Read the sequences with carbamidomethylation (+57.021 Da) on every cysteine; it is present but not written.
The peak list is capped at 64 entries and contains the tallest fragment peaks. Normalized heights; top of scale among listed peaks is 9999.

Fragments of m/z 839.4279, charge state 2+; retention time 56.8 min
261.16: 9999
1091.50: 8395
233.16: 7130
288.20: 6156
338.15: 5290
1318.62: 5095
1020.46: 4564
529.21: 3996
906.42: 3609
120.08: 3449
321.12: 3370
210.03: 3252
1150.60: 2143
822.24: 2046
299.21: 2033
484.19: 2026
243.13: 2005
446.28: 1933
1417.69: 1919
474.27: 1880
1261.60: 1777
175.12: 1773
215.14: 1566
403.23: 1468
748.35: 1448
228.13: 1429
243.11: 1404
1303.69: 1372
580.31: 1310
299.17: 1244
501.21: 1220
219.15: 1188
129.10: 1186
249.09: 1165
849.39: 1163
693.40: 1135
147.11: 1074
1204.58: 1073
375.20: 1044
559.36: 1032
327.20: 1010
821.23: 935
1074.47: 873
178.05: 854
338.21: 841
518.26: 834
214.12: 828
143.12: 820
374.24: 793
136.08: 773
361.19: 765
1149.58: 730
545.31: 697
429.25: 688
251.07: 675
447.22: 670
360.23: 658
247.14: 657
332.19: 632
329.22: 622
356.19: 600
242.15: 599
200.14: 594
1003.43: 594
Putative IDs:
1. IFVGGIANGTTEDDLR, confident, 99%
Formula: C72H116N20O26 | Error: +2.6 ppm | Bonds covered: 13 of 15 | Species: Porites lobata | Neutral mass: 1676.841 Da
Annotation:
261.16: 9999 = b2
1091.50: 8395 = y10
233.16: 7130 = a2
288.20: 6156 = y2
338.15: 5290 = none
1318.62: 5095 = y13
1020.46: 4564 = y9
529.21: 3996 = none
906.42: 3609 = y8
120.08: 3449 = imm F
321.12: 3370 = none
210.03: 3252 = none
1150.60: 2143 = none
822.24: 2046 = none
299.21: 2033 = none
484.19: 2026 = none
243.13: 2005 = none
446.28: 1933 = a5
1417.69: 1919 = y14
474.27: 1880 = b5
1261.60: 1777 = y12
175.12: 1773 = y1
215.14: 1566 = none
403.23: 1468 = y3
748.35: 1448 = y6
228.13: 1429 = internal GGI
243.11: 1404 = internal ANG
1303.69: 1372 = none
580.31: 1310 = none
299.17: 1244 = internal IAN
501.21: 1220 = none
219.15: 1188 = internal FV-CO
129.10: 1186 = none
249.09: 1165 = none
849.39: 1163 = y7
693.40: 1135 = none
147.11: 1074 = none
1204.58: 1073 = y11
375.20: 1044 = none
559.36: 1032 = none
327.20: 1010 = internal VGGI
821.23: 935 = none
1074.47: 873 = y10-NH3
178.05: 854 = none
338.21: 841 = none
518.26: 834 = y4
214.12: 828 = internal VGG
143.12: 820 = none
374.24: 793 = none
136.08: 773 = none
361.19: 765 = internal FVGG
1149.58: 730 = none
545.31: 697 = none
429.25: 688 = none
251.07: 675 = none
447.22: 670 = none
360.23: 658 = b3
247.14: 657 = internal FV
332.19: 632 = none
329.22: 622 = none
356.19: 600 = internal GIAN
242.15: 599 = internal GIA
200.14: 594 = none
1003.43: 594 = y9-NH3

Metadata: The origin of the sample is Porites lobata. The sample: material: coral fragment; extract: host S9 post-mitochondrial protein fraction, tryptic digest. Protease for the digest: trypsin. For these measurements the instrument was Q Exactive and fragmentation was done by HCD.